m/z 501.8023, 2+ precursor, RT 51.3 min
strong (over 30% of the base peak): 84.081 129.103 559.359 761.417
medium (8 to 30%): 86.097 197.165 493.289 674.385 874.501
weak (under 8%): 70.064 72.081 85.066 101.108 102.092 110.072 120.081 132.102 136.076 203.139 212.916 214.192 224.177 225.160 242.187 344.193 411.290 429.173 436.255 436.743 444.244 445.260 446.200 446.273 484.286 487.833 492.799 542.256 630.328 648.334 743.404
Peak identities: 84.081 is imm. K-17; 86.097 is imm. L/I; 101.108 is a1; 132.102 is y1; 203.139 is y2; 214.192 is a2; 224.177 is b2-18; 225.160 is b2-17; 242.187 is b2; 344.193 is b6^2; 436.255 is b8^2; 444.244 is b4; 446.200 is internal-SDSR; 492.799 is prec-18^2; 493.289 is prec-17^2; 559.359 is y5; 674.385 is y6; 743.404 is y7-18; 761.417 is y7; 874.501 is y8
Candidates, best first: {"KLSDSRIAL": "99%"}
Formula: C43H79N13O14 | Precursor mass error: +3.1 ppm | Explained intensity: 66% | Bonds covered: 7 of 8 | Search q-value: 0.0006 | From protein: Protein FRG1 (FRG1, Q14331) | Position in protein: 101-109 | Taxon: Homo sapiens | Measured neutral mass: 1001.590 Da

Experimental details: Sample origin: Homo sapiens. Conditions of this sample: extract: MHC class I immunoprecipitated peptides. Which protease was used? None; the peptides were measured undigested. Spectra were acquired on orbitrap.